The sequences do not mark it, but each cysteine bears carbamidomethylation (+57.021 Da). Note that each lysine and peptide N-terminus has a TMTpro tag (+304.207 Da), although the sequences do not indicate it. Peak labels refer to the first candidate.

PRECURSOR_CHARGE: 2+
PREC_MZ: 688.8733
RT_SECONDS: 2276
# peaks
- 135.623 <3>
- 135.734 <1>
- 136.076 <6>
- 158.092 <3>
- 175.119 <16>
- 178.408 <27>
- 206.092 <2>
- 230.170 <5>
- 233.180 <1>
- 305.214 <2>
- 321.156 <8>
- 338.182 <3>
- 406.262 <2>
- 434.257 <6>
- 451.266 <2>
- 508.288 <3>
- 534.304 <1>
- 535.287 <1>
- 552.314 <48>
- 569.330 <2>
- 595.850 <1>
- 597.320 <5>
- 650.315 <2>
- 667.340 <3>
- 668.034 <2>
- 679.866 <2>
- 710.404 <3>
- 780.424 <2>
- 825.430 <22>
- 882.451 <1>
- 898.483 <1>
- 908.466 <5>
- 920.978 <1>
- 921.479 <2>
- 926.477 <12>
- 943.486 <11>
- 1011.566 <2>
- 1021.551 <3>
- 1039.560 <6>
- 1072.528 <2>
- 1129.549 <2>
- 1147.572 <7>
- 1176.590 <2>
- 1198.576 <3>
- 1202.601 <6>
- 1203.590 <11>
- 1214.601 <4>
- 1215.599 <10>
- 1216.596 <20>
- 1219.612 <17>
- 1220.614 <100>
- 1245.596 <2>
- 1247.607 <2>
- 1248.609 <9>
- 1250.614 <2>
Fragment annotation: 136.076 imm(Y) | 158.092 y1-17 | 175.119 y1 | 305.214 cleaved tag | 321.156 y2-17 | 338.182 y2 | 406.262 a1 | 434.257 b1 | 451.266 y3 | 534.304 y4-18 | 535.287 y4-17 | 552.314 y4 | 569.330 a2 | 597.320 b2 | 650.315 y5-17 | 667.340 y5 | 679.866 p-18(2+) | 710.404 b3 | 780.424 y6 | 825.430 b4 | 898.483 a5 | 908.466 b5-18 | 926.477 b5 | 943.486 y7 | 1011.566 a6 | 1021.551 b6-18 | 1039.560 b6
Proposed peptide: EYLDTLYR
ID confidence: confident, 99%
Modified residues: only the fixed ones
Formula: C57[13C]7H98N12[15N]2O19
Explained intensity: 42%
Bond coverage: 7 of 7
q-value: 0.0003
Protein: Eukaryotic translation initiation factor 3 subunit E (EIF3E, P60228)
Residues: 126-133
Neutral mass: 1375.732 Da
Order not fixed by the main ion series: none

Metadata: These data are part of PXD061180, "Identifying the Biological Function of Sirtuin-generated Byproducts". Sample from Homo sapiens. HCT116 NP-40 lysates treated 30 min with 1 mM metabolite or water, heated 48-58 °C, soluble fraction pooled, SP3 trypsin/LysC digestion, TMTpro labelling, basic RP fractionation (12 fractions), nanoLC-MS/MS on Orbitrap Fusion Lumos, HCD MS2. The peptides come from proteins digested with trypsin. The mass spectrometer used was Orbitrap Fusion Lumos, with HCD as the fragmentation method.